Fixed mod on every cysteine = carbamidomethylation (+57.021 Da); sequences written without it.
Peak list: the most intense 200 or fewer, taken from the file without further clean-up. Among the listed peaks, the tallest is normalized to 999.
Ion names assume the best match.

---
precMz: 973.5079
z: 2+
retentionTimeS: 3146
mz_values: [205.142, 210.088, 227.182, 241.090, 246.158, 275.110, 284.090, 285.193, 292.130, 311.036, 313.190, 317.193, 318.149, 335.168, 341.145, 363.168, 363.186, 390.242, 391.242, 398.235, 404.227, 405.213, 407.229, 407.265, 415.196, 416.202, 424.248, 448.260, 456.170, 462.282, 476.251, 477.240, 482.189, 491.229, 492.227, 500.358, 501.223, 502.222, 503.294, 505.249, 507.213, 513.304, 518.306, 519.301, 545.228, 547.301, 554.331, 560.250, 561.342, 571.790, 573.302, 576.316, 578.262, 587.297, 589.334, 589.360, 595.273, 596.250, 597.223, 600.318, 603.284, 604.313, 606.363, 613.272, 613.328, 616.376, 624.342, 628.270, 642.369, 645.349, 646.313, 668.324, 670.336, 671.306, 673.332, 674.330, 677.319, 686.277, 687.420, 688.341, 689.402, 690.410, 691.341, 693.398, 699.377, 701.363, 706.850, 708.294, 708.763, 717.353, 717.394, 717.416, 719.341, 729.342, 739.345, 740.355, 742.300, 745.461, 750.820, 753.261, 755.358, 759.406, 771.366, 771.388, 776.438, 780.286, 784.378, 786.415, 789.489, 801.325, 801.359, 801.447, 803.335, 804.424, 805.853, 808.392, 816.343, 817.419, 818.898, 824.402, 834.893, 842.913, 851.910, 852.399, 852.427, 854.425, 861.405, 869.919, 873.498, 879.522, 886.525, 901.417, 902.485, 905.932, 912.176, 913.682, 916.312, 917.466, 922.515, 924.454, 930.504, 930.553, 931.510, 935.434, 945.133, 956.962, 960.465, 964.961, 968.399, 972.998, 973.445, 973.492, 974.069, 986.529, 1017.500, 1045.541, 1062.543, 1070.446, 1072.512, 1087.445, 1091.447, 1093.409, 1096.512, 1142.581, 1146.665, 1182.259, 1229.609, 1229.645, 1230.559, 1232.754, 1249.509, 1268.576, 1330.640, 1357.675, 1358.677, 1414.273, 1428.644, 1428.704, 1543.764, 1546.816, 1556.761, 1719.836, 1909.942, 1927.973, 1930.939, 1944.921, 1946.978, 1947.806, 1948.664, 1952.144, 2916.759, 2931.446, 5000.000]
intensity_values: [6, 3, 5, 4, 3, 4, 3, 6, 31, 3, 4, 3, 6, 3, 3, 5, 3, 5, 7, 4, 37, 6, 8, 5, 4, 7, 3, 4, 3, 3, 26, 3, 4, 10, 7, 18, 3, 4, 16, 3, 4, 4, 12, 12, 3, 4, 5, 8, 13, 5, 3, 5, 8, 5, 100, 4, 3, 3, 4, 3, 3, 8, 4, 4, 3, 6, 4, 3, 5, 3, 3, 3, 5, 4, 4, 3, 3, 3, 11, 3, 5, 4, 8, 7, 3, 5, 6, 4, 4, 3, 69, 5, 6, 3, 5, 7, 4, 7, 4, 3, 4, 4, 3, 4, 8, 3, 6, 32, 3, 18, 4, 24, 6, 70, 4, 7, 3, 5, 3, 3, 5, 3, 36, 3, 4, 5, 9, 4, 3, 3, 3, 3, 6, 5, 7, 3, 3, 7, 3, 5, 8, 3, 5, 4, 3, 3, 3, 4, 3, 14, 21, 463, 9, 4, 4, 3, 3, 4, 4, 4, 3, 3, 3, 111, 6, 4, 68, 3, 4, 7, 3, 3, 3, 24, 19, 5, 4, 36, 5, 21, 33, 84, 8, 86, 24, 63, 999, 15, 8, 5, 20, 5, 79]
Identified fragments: y11 = 1142.581 | b5 = 589.334 | y16 = 1719.836 | b7 = 804.424 | b6 = 717.394 | y12 = 1229.609 | y4 = 404.227 | y14 = 1428.704 | y16-17^2 = 851.910 | y15 = 1556.761 | b7-18 = 786.415 | IYQA internal = 476.251 | y8 = 801.447 | y13 = 1357.675 | y13+i = 1358.677 | y5 = 503.294 | a5 = 561.342 | b4 = 518.306 | y7 = 687.420 | y9 = 930.504 | IYQ internal = 405.213 | y6 = 616.376 | y13-18^2 = 670.336 | y9+i = 931.510 | y11^2 = 571.790 | YQA internal = 363.168 | b3 = 390.242 | a6 = 689.402 | QAQS internal = 415.196 | a6+i = 690.410 | b6-18 = 699.377 | b12 = 1330.640 | y2 = 246.158 | y3 = 317.193 | PDEN internal = 456.170 | y10 = 1045.541
Top hit: IIYQAQSPDENALVSAAR
Conf.: 99%
Monoisotopic mass: 1944.9905 Da
Matched intensity: 26%
Backbone bonds with an ion: 15 of 17

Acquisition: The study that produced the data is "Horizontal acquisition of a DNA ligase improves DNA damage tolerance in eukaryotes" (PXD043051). This one is from Adineta vaga. The sample: material: whole animal soluble protein extract. The peptides come from proteins digested with trypsin. Instrument | timsTOF Pro.